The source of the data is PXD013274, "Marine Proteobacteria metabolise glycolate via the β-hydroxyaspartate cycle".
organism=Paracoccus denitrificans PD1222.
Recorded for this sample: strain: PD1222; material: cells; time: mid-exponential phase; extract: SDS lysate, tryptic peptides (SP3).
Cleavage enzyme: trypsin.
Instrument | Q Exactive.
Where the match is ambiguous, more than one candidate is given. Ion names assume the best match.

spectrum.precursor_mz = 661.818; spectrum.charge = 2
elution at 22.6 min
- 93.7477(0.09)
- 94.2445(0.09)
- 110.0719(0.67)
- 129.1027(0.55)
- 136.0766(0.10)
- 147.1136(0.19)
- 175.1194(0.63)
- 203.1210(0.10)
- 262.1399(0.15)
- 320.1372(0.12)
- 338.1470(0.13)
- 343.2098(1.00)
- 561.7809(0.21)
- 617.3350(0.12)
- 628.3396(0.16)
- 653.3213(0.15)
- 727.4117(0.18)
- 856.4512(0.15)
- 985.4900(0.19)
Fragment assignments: Imm-H = 110.0719, y1 = 175.1194, b3-H2O = 320.1372, b3 = 338.1470, y3 = 343.2098, y10++ = 561.7809, y6 = 628.3396, y7 = 727.4117, y8 = 856.4512, y9 = 985.4900
First choice: EAHEEVGLDPAR
Reliability: high
Modifications: none | Theoretical neutral mass: 1321.6262 Da | Explained intensity: 69% | Bond coverage: 7 of 11 | From protein: NUDIX hydrolase (Pden_2574, A1B567) | Location: 88-99 | Measured neutral mass: 1321.621 Da